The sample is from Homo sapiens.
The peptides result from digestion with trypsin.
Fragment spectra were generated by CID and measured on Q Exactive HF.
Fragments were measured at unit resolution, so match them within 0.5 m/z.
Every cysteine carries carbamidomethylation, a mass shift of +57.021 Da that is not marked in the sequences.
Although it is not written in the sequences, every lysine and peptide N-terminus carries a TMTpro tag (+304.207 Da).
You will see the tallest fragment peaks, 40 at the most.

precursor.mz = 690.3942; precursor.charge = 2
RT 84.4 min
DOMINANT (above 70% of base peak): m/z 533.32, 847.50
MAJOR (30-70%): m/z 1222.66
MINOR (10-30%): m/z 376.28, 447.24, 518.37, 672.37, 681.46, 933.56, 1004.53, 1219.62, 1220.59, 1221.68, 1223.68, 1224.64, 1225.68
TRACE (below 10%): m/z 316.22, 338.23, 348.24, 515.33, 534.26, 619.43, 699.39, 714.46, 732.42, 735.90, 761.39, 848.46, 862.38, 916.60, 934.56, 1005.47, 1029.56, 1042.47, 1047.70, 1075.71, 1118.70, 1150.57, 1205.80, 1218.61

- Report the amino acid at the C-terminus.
  R, that is, arginine.

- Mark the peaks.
  y5 (533.32), y7 (761.39), y8 (862.38), y9 (933.56), y10 (1004.53), b1 (376.28), b2 (447.24), b3 (518.37), b4 (619.43), b5 (732.42), b6 (847.50), b7 (934.56), b8 (1047.70), b9 (1118.70), b10 (1205.80), y3-NH3 (316.22), y5-H2O (515.33), b5-H2O (714.46), b8-H2O (1029.56), a1 (348.24), precursor-H2O++ (681.46), y5 isotope (534.26), b6 isotope (848.46), y10 isotope (1005.47)

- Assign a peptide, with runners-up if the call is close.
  {"AAATIDSLASR": "99%"}

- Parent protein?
  Mediator of RNA polymerase II transcription subunit 17 (MED17, Q9NVC6), residues 444 to 454.

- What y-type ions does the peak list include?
  y5, y7, y8, y9 and y10.